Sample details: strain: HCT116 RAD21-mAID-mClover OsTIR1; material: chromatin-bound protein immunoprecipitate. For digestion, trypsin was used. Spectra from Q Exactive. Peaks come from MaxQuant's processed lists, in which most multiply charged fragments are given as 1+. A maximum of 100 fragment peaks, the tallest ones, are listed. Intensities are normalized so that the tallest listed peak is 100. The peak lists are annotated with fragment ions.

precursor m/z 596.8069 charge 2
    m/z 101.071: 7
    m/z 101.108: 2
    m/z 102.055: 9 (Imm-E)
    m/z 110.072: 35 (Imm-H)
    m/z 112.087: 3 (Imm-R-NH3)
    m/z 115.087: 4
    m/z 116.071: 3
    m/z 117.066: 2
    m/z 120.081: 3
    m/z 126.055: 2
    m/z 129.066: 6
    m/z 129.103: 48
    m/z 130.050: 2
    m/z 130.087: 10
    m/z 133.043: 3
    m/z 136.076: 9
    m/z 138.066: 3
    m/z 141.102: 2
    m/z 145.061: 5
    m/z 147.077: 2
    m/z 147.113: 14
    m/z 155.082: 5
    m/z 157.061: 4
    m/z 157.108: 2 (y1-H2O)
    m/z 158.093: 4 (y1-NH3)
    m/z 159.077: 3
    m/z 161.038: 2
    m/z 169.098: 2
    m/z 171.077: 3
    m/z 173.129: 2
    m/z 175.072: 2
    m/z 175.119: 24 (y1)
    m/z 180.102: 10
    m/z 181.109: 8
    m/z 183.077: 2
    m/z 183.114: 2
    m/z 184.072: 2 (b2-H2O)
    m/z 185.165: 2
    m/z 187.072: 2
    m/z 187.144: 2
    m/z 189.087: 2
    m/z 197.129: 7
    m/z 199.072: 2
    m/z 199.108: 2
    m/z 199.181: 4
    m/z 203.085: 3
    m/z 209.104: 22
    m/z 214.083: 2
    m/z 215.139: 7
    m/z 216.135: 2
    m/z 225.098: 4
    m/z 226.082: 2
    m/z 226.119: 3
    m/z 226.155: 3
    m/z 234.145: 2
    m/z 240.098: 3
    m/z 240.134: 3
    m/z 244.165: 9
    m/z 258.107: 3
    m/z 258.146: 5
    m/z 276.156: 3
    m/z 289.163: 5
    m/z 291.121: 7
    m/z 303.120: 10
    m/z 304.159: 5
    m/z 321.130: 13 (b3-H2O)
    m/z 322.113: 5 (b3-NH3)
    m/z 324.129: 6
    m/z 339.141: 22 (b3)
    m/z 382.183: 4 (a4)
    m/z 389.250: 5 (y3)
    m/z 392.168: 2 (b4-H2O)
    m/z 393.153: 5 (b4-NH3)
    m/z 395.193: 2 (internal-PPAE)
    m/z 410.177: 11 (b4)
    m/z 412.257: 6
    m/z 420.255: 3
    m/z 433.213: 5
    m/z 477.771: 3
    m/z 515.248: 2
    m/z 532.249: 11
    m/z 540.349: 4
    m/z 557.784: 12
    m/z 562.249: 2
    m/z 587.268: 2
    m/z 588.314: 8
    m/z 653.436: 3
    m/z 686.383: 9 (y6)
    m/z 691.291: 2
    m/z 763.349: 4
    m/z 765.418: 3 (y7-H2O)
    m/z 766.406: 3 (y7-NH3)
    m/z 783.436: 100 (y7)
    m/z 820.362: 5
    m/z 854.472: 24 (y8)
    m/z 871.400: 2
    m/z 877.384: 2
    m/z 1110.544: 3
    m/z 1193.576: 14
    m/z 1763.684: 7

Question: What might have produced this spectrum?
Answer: NSHAPPAETIR
Probability: 99%
Close rivals: none

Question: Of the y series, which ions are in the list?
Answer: y1, y3, y6, y7 and y8.

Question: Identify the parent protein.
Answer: Leucine zipper protein 1 (LUZP1, Q86V48), residues 890 to 900.